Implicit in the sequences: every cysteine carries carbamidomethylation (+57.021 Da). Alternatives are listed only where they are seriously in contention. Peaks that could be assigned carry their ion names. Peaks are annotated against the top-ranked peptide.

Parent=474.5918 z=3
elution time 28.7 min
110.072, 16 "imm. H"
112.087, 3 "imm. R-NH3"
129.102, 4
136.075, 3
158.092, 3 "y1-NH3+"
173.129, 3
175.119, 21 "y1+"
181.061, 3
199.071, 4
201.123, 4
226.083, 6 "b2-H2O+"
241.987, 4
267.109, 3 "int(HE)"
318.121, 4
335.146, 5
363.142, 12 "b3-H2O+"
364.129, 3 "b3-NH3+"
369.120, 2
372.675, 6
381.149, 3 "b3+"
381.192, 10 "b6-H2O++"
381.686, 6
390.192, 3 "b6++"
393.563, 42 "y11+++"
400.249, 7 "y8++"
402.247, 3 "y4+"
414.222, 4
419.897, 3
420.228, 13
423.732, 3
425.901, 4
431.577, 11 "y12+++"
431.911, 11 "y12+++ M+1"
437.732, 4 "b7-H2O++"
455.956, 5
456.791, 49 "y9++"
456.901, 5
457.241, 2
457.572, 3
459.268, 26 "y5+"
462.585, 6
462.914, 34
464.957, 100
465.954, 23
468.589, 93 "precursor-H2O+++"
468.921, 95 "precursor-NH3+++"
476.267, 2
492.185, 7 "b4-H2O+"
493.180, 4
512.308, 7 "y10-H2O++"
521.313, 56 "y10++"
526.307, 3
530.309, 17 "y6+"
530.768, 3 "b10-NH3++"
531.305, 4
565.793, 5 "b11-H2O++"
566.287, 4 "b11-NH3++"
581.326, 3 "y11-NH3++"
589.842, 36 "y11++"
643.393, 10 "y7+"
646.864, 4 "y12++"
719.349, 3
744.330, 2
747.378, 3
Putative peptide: ENHELRIAGGAVR (almost certain)
PTMs: none
Calculated mass: 1420.7535 Da
Precursor error: +0.0 ppm
Intensity explained: 68%
Bonds covered: 10 of 12
Protein: CCA tRNA nucleotidyltransferase 1, mitochondrial (TRNT1, Q96Q11)
Position in protein: 55-67
Protein's organism: Homo sapiens
Measured neutral mass: 1420.754 Da
Order not fixed by the main ion series: G10-V12

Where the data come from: Species sampled: Homo sapiens. Proteins were cut into peptides with trypsin. Fragmentation method: HCD.